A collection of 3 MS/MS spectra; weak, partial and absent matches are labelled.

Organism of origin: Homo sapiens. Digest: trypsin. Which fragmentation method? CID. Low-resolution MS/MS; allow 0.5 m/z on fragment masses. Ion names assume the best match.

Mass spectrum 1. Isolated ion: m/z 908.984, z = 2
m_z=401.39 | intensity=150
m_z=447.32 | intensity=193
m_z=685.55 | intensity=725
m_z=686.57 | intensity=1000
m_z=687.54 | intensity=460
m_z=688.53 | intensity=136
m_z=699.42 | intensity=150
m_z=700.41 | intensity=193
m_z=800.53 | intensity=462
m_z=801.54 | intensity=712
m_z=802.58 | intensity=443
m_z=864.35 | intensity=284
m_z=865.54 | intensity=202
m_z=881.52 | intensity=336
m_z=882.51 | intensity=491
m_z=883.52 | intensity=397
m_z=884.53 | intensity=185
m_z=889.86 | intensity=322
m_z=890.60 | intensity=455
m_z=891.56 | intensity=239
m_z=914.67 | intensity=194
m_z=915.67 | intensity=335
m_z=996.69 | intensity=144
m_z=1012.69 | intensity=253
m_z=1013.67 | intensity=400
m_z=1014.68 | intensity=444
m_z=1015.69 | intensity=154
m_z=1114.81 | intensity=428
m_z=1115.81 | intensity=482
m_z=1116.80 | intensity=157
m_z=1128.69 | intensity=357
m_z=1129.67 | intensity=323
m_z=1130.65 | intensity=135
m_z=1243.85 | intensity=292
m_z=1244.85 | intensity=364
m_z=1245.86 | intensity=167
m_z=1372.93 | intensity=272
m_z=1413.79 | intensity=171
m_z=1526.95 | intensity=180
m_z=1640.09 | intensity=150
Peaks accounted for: 686.57 is y11++, 1115.81 is y9+, 1243.85 is y10+, 1526.95 is b13+, 1116.80 is y9+ isotope, 699.42 is b6+, 1640.09 is b14+
Candidate: AELEQKIDEARENIR via the M+3 peak, very weak / RMAISEGGLLTDEIRR, very weak

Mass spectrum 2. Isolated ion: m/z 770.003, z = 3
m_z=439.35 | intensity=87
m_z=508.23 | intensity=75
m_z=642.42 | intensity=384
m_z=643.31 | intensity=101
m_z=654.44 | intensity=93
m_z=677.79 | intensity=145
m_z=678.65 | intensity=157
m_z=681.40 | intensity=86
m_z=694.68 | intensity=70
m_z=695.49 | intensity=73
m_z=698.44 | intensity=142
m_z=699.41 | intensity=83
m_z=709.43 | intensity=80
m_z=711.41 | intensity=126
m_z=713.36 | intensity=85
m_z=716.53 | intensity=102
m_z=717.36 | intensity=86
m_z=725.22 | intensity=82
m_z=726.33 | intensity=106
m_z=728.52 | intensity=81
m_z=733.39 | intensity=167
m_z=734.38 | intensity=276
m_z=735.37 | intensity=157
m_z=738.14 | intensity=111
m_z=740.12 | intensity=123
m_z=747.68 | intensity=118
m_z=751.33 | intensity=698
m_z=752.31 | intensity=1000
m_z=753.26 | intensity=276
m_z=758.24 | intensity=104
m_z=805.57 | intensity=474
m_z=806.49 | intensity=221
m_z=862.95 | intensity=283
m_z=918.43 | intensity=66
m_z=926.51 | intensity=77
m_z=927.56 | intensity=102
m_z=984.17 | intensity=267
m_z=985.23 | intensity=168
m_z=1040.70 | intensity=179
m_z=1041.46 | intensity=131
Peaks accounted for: none
Candidate: unassigned

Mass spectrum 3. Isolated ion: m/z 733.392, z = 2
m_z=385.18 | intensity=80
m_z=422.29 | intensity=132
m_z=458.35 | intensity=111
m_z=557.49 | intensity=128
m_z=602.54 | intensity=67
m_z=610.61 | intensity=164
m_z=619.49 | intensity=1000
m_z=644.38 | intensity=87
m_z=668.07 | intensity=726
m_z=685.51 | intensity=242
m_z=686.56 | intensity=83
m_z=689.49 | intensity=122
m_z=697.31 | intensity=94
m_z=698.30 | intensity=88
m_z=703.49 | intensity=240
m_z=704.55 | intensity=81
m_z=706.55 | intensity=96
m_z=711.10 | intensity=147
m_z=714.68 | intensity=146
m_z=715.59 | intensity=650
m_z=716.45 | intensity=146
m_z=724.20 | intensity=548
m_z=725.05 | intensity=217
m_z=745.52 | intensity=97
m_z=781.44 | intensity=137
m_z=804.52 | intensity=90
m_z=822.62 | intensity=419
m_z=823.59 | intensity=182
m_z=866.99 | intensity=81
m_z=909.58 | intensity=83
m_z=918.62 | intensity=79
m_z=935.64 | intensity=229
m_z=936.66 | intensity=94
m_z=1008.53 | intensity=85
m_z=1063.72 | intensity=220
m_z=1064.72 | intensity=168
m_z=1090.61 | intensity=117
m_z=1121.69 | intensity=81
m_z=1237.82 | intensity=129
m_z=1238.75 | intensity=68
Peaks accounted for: 619.49 is y10++, 668.07 is y11++, 724.20 is precursor-H2O++, 822.62 is y7+, 685.51 is y6+, 935.64 is y8+, 1063.72 is y9+, 823.59 is y7+ isotope, 1064.72 is y9+ isotope, 781.44 is b6+, 1237.82 is y10+, 557.49 is y5+, 458.35 is y4+, 936.66 is y8+ isotope, 804.52 is y7-H2O+, 644.38 is b5+, 1008.53 is b8+, 909.58 is b7+, 686.56 is y6+ isotope, 1121.69 is b9+, 385.18 is b3-H2O+, 918.62 is y8-NH3+, 1238.75 is y10+ isotope
Candidate: MPC[+71.0371]QLHQVIVAR, strong